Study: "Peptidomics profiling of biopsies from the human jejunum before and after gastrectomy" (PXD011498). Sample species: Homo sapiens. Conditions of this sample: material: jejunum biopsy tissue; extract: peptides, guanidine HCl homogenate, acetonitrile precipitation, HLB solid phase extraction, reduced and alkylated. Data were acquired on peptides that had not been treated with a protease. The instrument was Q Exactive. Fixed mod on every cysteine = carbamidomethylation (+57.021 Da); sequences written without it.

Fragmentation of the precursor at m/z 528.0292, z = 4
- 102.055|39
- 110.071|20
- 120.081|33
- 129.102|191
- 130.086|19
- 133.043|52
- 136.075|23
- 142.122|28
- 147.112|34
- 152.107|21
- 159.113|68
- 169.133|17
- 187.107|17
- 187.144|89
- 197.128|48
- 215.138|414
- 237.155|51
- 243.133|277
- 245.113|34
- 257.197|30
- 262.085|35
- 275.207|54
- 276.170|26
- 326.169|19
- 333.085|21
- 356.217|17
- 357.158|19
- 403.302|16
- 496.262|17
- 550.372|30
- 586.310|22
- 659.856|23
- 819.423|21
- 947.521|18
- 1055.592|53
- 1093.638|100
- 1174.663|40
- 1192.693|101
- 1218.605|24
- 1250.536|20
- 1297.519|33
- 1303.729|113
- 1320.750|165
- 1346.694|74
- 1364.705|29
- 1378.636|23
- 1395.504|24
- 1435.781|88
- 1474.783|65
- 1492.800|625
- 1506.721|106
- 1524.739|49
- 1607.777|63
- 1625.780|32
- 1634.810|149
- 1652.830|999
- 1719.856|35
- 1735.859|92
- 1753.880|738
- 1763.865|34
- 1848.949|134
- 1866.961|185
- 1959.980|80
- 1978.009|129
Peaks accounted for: 147.112 -> y1+, 275.207 -> y2+, 403.302 -> y3+, 550.372 -> y4+, 1192.693 -> y9+, 1320.750 -> y10+, 1435.781 -> y11+, 1492.800 -> y12+, 1652.830 -> y13+, 1753.880 -> y14+, 1866.961 -> y15+, 243.133 -> b2+, 356.217 -> b3+, 129.102 -> y1-H2O+, 130.086 -> y1-NH3+, 257.197 -> y2-H2O+, 1303.729 -> y10-NH3+, 1474.783 -> y12-H2O+, 1634.810 -> y13-H2O+, 1735.859 -> y14-H2O+, 1848.949 -> y15-H2O+, 1978.009 -> y16-H2O+, 215.138 -> a2+, 262.085 -> internal TC, 276.170 -> internal FK, 333.085 -> internal CGD, 102.055 -> imm E, 120.081 -> imm F, 133.043 -> imm C(cam)
Likeliest peptide: LELTCGDQVCRQVFKKK
Estimated probability: 99%
Calculated monoisotopic mass: 2108.0871 Da
Matched intensity: 78%
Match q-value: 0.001
From protein: Retinol-binding protein 2 (RBP2, P50120)
Residues: 118-134
Stretches of unproven order: L1-E2, V9-V13